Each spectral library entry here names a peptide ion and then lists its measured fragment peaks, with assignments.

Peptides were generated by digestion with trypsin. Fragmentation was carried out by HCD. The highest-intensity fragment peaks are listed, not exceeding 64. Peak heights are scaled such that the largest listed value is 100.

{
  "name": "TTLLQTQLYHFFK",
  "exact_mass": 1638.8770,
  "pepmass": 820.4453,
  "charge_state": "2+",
  "peak_list": {"101.07": [9, "Q immonium"], "107.35": 7, "120.08": [16, "F immonium"], "129.10": [18, "y1-18"], "130.08": [11, "y1-17"], "136.07": [22, "Y immonium"], "147.11": [22, "y1"], "175.11": [19, "a2"], "178.26": 23, "183.15": 13, "185.09": [39, "b2-18"], "186.09": 15, "187.37": 12, "197.13": [15, "internal TL-18"], "199.18": 15, "200.10": 12, "203.10": [33, "b2"], "204.13": 36, "215.14": [100, "internal TL"], "243.13": 20, "284.08": 11, "298.18": [94, "b3-18"], "299.17": 14, "301.11": 19, "310.21": 14, "316.19": [32, "b3"], "317.21": 18, "326.17": 25, "338.20": 12, "409.22": 15, "427.23": 13, "431.20": 21, "441.25": [19, "y3"], "527.30": 17, "578.31": [38, "y4"], "606.30": 16, "643.30": 20, "652.33": 35, "654.33": [14, "y10-17^2"], "719.92": 14, "728.35": 27, "741.38": [36, "y5"], "790.38": 23, "811.93": [14, "precursor-17^2"], "814.36": 30, "854.47": [20, "y6"], "885.40": 27, "954.49": 18, "971.42": 22, "972.43": 64, "982.53": [20, "y7"], "988.55": 25, "1024.47": 18, "1083.55": [81, "y8"], "1086.51": 18, "1129.54": 21, "1130.51": 18, "1186.54": 21, "1193.61": [21, "y9-18"], "1194.59": [44, "y9-17"], "1211.63": [67, "y9"], "1257.61": 27, "1324.67": 38, "1325.71": 27}
}
Assignment confidence: 0.99

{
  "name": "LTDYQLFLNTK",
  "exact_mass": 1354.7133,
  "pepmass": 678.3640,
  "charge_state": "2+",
  "peak_list": {"120.08": [34, "F immonium"], "129.10": [21, "y1-18"], "136.08": [25, "Y immonium"], "141.07": 14, "142.12": 22, "147.11": [26, "y1"], "152.11": 12, "169.13": 11, "175.12": 11, "178.26": 21, "183.15": 13, "186.09": 30, "187.14": [83, "a2"], "191.12": 10, "197.13": [27, "b2-18"], "211.14": 12, "215.14": [62, "b2"], "217.08": [13, "internal TD"], "234.12": 16, "248.16": [26, "y2"], "251.10": [20, "internal DY-28"], "255.11": 16, "262.14": 36, "279.10": [16, "internal DY"], "289.12": 11, "292.13": [21, "internal YQ"], "300.13": 20, "312.16": [44, "b3-18"], "330.17": [44, "b3"], "350.13": 11, "362.20": [49, "y3"], "375.22": 15, "402.18": 30, "407.16": [17, "internal DYQ"], "421.17": 24, "430.17": 21, "446.26": 19, "447.20": 20, "465.23": 18, "475.29": [67, "y4"], "515.26": 23, "517.30": 21, "520.24": [12, "internal DYQL"], "534.26": 11, "543.24": 11, "605.34": 12, "621.29": [17, "b5"], "622.35": [89, "y5"], "680.36": 39, "681.35": 16, "735.44": [91, "y6"], "750.34": 11, "795.39": 92, "836.43": 18, "846.47": [35, "y7-17"], "863.50": [62, "y7"], "908.47": 97, "1026.56": [38, "y8"], "1055.54": 32, "1124.57": [15, "y9-17"], "1141.59": [100, "y9"], "1143.57": 12, "1169.58": 10, "1242.63": [37, "y10"]}
}
Assignment confidence: 0.99

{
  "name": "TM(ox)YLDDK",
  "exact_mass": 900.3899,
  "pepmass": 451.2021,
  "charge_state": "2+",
  "peak_list": {"84.04": 12, "84.08": [35, "K-17 immonium"], "86.10": [86, "L/I immonium"], "101.07": 11, "102.05": 11, "110.07": 39, "120.08": 26, "129.10": [100, "y1-18"], "130.09": [30, "y1-17"], "136.08": [45, "Y immonium"], "137.08": 11, "141.10": 10, "147.11": [55, "y1"], "150.05": 10, "157.10": 18, "159.11": 16, "167.08": 12, "175.12": 57, "178.25": 31, "185.09": [13, "b2-64"], "185.16": 14, "201.12": 10, "214.05": 19, "216.10": 13, "218.15": 12, "221.10": 20, "226.12": 20, "228.13": 11, "235.14": 21, "243.13": 12, "244.13": [17, "y2-18"], "244.16": 11, "249.09": [35, "b2"], "251.15": 16, "260.20": 28, "261.16": 11, "262.14": [45, "y2"], "277.16": 12, "294.18": 16, "337.98": 17, "357.21": 10, "377.17": [14, "y3"], "381.30": 10, "393.75": 12, "395.21": 11, "416.26": 11, "419.20": [15, "precursor-64^2"], "442.76": 12, "463.26": 11, "477.21": 12, "490.25": [21, "y4"], "545.30": 24, "589.32": 17, "630.79": 11, "636.31": 12, "637.31": 33, "653.32": [50, "y5"], "658.39": 31, "689.35": 15, "700.36": 12, "732.39": 16, "789.40": 19, "800.36": [12, "y6"], "804.41": 52}
}
Assignment confidence: 0.99

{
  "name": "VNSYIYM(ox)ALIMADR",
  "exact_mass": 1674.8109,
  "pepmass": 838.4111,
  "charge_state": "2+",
  "peak_list": {"101.07": 11, "106.68": 11, "109.95": 11, "120.08": 23, "129.10": 12, "136.07": [36, "Y immonium"], "142.37": 12, "157.22": 13, "175.12": [30, "y1"], "178.25": 36, "200.14": 16, "213.30": 16, "214.12": [26, "b2"], "283.14": [26, "b3-18"], "315.18": 18, "334.71": 17, "446.20": [21, "b4-18"], "484.33": 46, "492.23": [20, "y4"], "516.27": 43, "559.28": [20, "b5-18"], "705.34": 19, "789.43": [30, "y7"], "872.46": 38, "885.43": 19, "929.59": 34, "933.55": 21, "936.47": [45, "y8"], "1000.63": 30, "1035.54": 100, "1075.56": 42, "1099.53": [62, "y9"], "1101.54": 20, "1105.59": 25, "1115.65": 53, "1148.59": 32, "1188.61": 52, "1212.60": [30, "y10"], "1213.63": 27, "1214.70": 27}
}
Assignment confidence: 0.98